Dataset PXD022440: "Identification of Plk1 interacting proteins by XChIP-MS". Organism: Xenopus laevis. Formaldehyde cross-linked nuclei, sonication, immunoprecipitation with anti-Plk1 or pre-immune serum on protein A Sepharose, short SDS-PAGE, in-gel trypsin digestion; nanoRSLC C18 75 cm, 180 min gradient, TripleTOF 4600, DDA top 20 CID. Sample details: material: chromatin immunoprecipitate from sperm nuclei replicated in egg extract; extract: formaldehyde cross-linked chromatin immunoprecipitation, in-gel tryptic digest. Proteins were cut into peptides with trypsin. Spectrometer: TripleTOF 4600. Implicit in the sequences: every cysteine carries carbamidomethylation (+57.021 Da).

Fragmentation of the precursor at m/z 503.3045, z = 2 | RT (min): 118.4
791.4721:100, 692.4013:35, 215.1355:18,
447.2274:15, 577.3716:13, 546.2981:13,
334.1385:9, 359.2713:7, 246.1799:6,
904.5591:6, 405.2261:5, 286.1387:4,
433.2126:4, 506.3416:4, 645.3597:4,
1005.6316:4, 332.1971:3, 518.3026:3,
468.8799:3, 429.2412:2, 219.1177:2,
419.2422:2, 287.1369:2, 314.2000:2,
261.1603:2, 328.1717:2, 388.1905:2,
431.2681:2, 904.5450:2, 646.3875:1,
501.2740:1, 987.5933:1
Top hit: TLVDAFLVK
Conf.: 0.99
Modifications: none | Formula: C48H80N10O13 | Monoisotopic mass: 1004.5906 Da | Mass error: +3.8 ppm | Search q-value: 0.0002 | Precursor neutral mass: 1004.594 Da | Order taken from the database: V8-K9
Fragment annotation: 215.1355 = b2 | 246.1799 = y2 | 261.1603 = int(FL) | 286.1387 = int(VDA) | 332.1971 = int(AFL) | 334.1385 = int(DAF) | 359.2713 = y3 | 429.2412 = b4 | 431.2681 = int(AFLV) | 433.2126 = int(VDAF) | 447.2274 = int(DAFL) | 506.3416 = y4 | 577.3716 = y5 | 692.4013 = y6 | 791.4721 = y7 | 904.5450 = y8